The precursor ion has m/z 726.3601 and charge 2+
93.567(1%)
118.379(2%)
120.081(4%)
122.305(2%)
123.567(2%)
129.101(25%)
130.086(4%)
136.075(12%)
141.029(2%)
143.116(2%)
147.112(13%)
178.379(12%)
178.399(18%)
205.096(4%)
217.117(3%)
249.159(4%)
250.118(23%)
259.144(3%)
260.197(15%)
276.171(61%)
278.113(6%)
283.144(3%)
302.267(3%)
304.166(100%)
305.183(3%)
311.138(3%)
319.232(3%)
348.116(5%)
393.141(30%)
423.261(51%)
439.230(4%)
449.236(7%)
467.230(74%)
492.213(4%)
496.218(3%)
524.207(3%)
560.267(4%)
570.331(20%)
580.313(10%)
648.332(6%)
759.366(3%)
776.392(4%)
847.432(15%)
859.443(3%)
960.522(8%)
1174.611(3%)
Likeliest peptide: [Carbamidomethyl]-GYDVIAQAQSGTGK [70%]; alternatively none of these [30%]
Precursor neutral mass: 1450.706 Da
Identified fragments: 393.141 b3+, 129.101 y1-H2O+, 250.118 a2+, 847.432 y9+, 147.112 y1+, 136.075 imm Y, 960.522 y10+, 449.236 y5+, 278.113 b2+, 648.332 y7+, 492.213 b4+, 776.392 y8+, 560.267 y6-NH3+, 130.086 y1-NH3+, 1174.611 y12+, 305.183 y3+, 759.366 y8-NH3+

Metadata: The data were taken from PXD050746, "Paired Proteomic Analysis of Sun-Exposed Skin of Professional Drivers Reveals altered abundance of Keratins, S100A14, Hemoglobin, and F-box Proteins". Organism of origin: Homo sapiens. Facial skin collected by microdermabrasion-like sampling; bead-vortex lysis, RapiGest extraction, reduction, alkylation, trypsin digestion, desalting; nanoLC-MS/MS data-dependent acquisition on Orbitrap Fusion Lumos, label-free XIC quantitation in PatternLab V. Recorded for this sample: material: facial skin (microdermabrasion sample). The sample was digested using trypsin. Mass spectrometer: Orbitrap Fusion Lumos. Fragmentation method: HCD.